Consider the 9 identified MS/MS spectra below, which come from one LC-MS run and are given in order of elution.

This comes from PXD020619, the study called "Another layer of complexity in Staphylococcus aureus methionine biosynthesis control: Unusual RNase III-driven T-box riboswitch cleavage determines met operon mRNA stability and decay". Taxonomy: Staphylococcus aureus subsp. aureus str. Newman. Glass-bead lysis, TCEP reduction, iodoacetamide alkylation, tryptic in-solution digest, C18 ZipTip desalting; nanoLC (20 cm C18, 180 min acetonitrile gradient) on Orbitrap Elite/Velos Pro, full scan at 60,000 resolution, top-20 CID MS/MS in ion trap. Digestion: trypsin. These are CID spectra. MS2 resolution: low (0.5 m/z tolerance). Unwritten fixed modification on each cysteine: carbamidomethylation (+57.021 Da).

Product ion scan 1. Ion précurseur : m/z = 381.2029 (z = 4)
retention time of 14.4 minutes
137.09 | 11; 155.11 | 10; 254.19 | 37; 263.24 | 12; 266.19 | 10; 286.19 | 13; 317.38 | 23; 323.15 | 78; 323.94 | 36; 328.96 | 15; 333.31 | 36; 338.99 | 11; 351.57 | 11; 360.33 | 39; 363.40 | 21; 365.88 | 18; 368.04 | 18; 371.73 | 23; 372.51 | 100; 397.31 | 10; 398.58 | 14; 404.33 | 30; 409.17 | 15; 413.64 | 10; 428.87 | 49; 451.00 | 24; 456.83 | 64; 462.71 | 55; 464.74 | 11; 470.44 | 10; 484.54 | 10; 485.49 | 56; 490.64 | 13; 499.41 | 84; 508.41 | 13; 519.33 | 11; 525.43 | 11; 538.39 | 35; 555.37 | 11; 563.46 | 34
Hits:
#1 LR[+10.0083]EEQHGHQIEK[+8.0142] (99%)
Elemental formula: C51[13C]12H102N16[15N]6O21
Bonds covered: 8 of 11
Protein match: Ketol-acid reductoisomerase (NADP(+)) (ilvC, A6QIQ2)
Species: Staphylococcus aureus
Stretches of unproven order: R2-E3, G7-H8, I10-E11
Annotated peaks:
| m/z | ion |
|---|---|
| 137.09 | y1-H2O |
| 155.11 | y1 |
| 263.24 | b2-NH3 or y4²⁺ |
| 266.19 | y2-H2O |
| 360.33 | y6²⁺ |
| 397.31 | y3 |
| 409.17 | b3 |
| 428.87 | y7²⁺ |
| 456.83 | b11³⁺ |
| 470.44 | y11³⁺ |
| 499.41 | b8²⁺ |
| 525.43 | y4 |
| 538.39 | b4 |
| 563.46 | b9²⁺ |

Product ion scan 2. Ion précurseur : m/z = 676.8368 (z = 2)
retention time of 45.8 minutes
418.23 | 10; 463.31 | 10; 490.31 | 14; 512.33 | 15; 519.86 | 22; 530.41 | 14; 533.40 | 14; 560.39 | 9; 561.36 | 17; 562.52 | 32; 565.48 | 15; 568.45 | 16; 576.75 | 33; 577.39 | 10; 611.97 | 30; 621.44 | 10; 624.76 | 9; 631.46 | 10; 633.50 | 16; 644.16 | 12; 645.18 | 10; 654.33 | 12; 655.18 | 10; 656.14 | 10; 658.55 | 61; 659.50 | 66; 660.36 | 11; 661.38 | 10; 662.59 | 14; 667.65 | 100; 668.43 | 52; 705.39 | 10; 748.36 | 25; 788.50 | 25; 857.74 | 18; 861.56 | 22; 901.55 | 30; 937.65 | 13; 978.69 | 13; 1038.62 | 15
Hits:
#1 SLNHIENEFNK[+8.0142] (99%)
Elemental formula: C52[13C]6H89N15[15N]2O20
Bonds covered: 7 of 10
Protein match: Coproheme decarboxylase (chdC, A6QEP0)
Species: Staphylococcus aureus
Stretches of unproven order: N7-E8, F9-K11
Annotated peaks:
| m/z | ion |
|---|---|
| 519.86 | y8²⁺ |
| 565.48 | b5 |
| 576.75 | y9²⁺ |
| 633.50 | y10²⁺ |
| 659.50 | y5 |
| 660.36 | y5 M+1 |
| 667.65 | precursor-H2O²⁺ |
| 788.50 | y6 |
| 901.55 | y7 |
| 937.65 | b8 |
| 1038.62 | y8 |

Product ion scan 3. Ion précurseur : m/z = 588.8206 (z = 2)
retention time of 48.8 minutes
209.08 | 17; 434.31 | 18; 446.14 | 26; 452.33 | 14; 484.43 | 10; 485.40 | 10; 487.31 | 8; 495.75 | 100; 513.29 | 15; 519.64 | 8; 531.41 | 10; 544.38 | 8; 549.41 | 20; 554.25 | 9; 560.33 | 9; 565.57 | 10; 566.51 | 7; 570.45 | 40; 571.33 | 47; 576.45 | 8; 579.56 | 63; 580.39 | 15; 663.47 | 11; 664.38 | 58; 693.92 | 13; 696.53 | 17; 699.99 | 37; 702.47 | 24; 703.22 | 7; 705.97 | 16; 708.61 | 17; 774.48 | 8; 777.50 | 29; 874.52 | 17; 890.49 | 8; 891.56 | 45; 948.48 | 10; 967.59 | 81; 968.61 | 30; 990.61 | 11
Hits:
#1 GEVNIDDLK[+8.0142]R[+10.0083] (99%)
Elemental formula: C36[13C]12H83N9[15N]6O18
Bonds covered: 7 of 9
Protein match: Probable glycine dehydrogenase (decarboxylating) subunit 2 (gcvPB, A6QH79)
Species: Staphylococcus aureus
Stretches of unproven order: L8-R10
Annotated peaks:
| m/z | ion |
|---|---|
| 434.31 | y3 |
| 495.75 | y8²⁺ |
| 513.29 | b5 |
| 531.41 | y4-H2O |
| 549.41 | y4 |
| 560.33 | y9²⁺ |
| 579.56 | precursor-H2O²⁺ |
| 664.38 | y5 |
| 777.50 | y6 |
| 874.52 | y7-NH3 |
| 891.56 | y7 |
| 990.61 | y8 |

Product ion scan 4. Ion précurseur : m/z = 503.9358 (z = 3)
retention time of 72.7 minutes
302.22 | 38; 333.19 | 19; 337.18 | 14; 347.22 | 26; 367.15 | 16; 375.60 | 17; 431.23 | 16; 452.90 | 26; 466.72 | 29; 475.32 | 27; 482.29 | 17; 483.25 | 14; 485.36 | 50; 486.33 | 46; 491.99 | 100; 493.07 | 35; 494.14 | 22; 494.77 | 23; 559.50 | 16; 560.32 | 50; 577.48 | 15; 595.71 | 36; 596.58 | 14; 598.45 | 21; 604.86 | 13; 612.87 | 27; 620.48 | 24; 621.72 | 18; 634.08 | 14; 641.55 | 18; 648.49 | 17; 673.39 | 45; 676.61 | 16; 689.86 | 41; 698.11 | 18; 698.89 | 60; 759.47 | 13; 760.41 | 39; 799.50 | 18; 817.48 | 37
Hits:
#1 IK[+8.0142]EQWGSLEEFK[+8.0142] (99%)
Elemental formula: C57[13C]12H104N12[15N]4O21
Bonds covered: 7 of 11
Protein match: Superoxide dismutase [Mn/Fe] 1 (sodA, P0A0J1)
Species: Staphylococcus aureus
Stretches of unproven order: K2-W5, F11-K12
Annotated peaks:
| m/z | ion |
|---|---|
| 302.22 | y2 |
| 337.18 | y5²⁺ |
| 347.22 | b5²⁺ |
| 431.23 | y3 |
| 560.32 | y4 |
| 604.86 | b10²⁺ |
| 673.39 | y5 |
| 698.89 | y11²⁺ |
| 760.41 | y6 |
| 817.48 | y7 |

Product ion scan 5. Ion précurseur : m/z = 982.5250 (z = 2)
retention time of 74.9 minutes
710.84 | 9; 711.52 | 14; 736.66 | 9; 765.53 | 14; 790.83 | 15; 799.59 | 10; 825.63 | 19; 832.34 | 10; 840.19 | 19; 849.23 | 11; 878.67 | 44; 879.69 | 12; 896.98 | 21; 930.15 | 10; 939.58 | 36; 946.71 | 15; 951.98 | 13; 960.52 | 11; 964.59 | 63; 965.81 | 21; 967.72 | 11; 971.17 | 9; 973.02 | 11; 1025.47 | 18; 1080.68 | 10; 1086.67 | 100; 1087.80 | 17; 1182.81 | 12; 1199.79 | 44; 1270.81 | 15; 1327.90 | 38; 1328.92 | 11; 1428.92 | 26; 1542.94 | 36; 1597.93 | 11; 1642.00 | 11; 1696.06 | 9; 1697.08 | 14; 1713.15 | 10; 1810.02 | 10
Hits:
#1 K[+8.0142]DAVNTGAIFNNTNEVLK[+8.0142] (99%)
Elemental formula: C72[13C]12H138N20[15N]4O29
Bonds covered: 14 of 17
Stretches of unproven order: K1-D2, T13-E15
Annotated peaks:
| m/z | ion |
|---|---|
| 711.52 | y6 |
| 765.53 | b8 |
| 799.59 | b15²⁺ |
| 825.63 | y7 |
| 849.23 | b16²⁺ |
| 878.67 | b9 |
| 879.69 | b9 M+1 |
| 939.58 | y8 |
| 1086.67 | y9 |
| 1087.80 | y9 M+1 |
| 1182.81 | y10-NH3 |
| 1199.79 | y10 |
| 1270.81 | y11 |
| 1327.90 | y12 |
| 1328.92 | y12 M+1 |
| 1428.92 | y13 |
| 1542.94 | y14 |
| 1597.93 | b15 |
| 1642.00 | y15 |
| 1696.06 | y16-NH3 |
| 1697.08 | b16 |
| 1713.15 | y16 |
| 1810.02 | b17 |

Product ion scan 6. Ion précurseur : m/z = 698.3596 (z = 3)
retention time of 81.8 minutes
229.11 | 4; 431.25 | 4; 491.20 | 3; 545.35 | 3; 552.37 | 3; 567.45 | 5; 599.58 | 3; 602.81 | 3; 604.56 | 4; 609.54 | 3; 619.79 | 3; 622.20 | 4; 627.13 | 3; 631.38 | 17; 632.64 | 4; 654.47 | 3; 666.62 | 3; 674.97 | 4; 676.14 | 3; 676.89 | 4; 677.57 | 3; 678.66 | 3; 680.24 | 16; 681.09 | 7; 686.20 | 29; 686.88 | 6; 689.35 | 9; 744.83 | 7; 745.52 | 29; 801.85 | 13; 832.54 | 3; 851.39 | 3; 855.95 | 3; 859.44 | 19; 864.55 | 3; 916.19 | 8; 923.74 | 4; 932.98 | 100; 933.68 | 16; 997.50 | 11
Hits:
#1 VEFDIVEGDR[+10.0083]GEQAANVVK[+8.0142] (99%)
Elemental formula: C77[13C]12H143N19[15N]6O32
Bonds covered: 8 of 18
Protein match: Cold shock protein CspA (cspC, A0A0H3K7M2)
Species: Staphylococcus aureus
Stretches of unproven order: V6-E7, G8-R10, G11-Q13, A14-K19
Annotated peaks:
| m/z | ion |
|---|---|
| 229.11 | b2 |
| 604.56 | b5 |
| 609.54 | y6 |
| 631.38 | y12²⁺ |
| 745.52 | y14²⁺ |
| 801.85 | y15²⁺ |
| 832.54 | b7 |
| 859.44 | y16²⁺ |
| 923.74 | y9 |
| 932.98 | y17²⁺ |
| 997.50 | y18²⁺ |

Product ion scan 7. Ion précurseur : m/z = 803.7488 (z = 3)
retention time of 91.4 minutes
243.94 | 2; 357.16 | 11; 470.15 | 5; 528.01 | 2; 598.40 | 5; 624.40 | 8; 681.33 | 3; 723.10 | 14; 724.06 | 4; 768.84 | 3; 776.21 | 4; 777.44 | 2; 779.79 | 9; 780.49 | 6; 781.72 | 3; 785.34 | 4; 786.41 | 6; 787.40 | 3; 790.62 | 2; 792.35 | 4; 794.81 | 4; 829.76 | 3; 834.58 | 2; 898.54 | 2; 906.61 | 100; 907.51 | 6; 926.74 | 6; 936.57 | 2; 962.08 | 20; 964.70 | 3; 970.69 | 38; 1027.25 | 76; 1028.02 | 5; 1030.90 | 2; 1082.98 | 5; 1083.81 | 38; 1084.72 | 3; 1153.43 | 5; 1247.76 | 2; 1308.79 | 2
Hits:
#1 NEIIQPGVLPEK[+8.0142]FTGQSACFR[+10.0083] (90%)
Elemental formula: C94[13C]12H167N23[15N]6O32S
Bonds covered: 6 of 20
Protein match: Serine--tRNA ligase (serS, A6QD48)
Species: Staphylococcus aureus
Stretches of unproven order: N1-E2, P6-G7, V8-L9, P10-R21
Annotated peaks:
| m/z | ion |
|---|---|
| 357.16 | b3 |
| 470.15 | b4 |
| 598.40 | b5 |
| 723.10 | y19³⁺ or y12²⁺ |
| 779.79 | y13²⁺ or b14-NH3²⁺ |
| 829.76 | y14²⁺ |
| 906.61 | y16²⁺ |
| 964.70 | b9 |
| 970.69 | y17²⁺ |
| 1027.25 | y18²⁺ |
| 1083.81 | y19²⁺ |
| 1308.79 | b12-H2O |

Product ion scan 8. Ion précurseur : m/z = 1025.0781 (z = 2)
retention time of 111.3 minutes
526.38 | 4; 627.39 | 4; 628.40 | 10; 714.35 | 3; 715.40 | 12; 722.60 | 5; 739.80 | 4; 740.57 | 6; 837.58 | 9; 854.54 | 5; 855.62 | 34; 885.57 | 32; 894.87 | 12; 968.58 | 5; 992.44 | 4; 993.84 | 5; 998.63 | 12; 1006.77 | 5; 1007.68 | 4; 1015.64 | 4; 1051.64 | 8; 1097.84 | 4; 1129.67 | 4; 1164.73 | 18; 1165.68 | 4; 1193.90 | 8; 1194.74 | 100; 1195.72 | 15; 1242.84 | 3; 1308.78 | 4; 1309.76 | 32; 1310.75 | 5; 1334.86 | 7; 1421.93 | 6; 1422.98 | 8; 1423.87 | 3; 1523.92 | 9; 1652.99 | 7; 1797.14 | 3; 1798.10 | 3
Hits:
#1 IFK[+8.0142]ETIDPVIGLSPFQAR[+10.0083] (99%)
Elemental formula: C83[13C]12H151N17[15N]6O26
Bonds covered: 12 of 17
Protein match: Succinate--CoA ligase [ADP-forming] subunit beta (sucC, A6QGE5)
Species: Staphylococcus aureus
Stretches of unproven order: G11-L12, P14-R18
Annotated peaks:
| m/z | ion |
|---|---|
| 526.38 | b4 |
| 627.39 | b5 |
| 628.40 | y5 |
| 715.40 | y6 |
| 722.60 | b6-H2O |
| 740.57 | b6 |
| 837.58 | b7-H2O |
| 855.62 | b7 |
| 885.57 | y8 |
| 894.87 | y16²⁺ |
| 968.58 | y17²⁺ |
| 998.63 | y9 |
| 1051.64 | b9 |
| 1097.84 | y10 |
| 1164.73 | b10 |
| 1165.68 | b10 M+1 |
| 1194.74 | y11 |
| 1195.72 | y11 M+1 |
| 1309.76 | y12 |
| 1310.75 | y12 M+1 |
| 1334.86 | b12 |
| 1421.93 | b13 |
| 1422.98 | y13 |
| 1423.87 | y13 M+1 |
| 1523.92 | y14 |
| 1652.99 | y15 |

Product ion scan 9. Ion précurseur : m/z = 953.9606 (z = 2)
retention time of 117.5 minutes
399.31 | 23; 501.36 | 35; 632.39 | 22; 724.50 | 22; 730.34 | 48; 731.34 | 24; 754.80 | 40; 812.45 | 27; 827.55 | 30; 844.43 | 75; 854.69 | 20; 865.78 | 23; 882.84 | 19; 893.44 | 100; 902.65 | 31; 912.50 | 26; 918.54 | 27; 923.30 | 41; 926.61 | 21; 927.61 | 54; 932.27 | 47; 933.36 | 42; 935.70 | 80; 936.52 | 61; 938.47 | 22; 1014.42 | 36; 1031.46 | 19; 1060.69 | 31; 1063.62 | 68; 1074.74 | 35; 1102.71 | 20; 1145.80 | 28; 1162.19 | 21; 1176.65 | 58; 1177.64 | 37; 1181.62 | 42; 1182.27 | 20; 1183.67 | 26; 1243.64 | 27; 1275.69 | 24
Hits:
#1 DNPAAYVLLGYNDTTNR[+10.0083] (90%)
Elemental formula: C76[13C]6H125N19[15N]4O29
Bonds covered: 6 of 16
Protein match: Pyridoxamine 5'-phosphate oxidase N-terminal domain-containing protein (NWMN_2282, A0A0H3KET0)
Species: Staphylococcus aureus
Stretches of unproven order: D1-Y6, L9-G10, N12-D13, T14-R17
Annotated peaks:
| m/z | ion |
|---|---|
| 501.36 | y4 |
| 632.39 | b6 |
| 730.34 | y6 |
| 731.34 | b7 |
| 844.43 | b8 |
| 893.44 | y7 |
| 1014.42 | b10 |
| 1063.62 | y9 |
| 1176.65 | y10 |
| 1275.69 | y11 |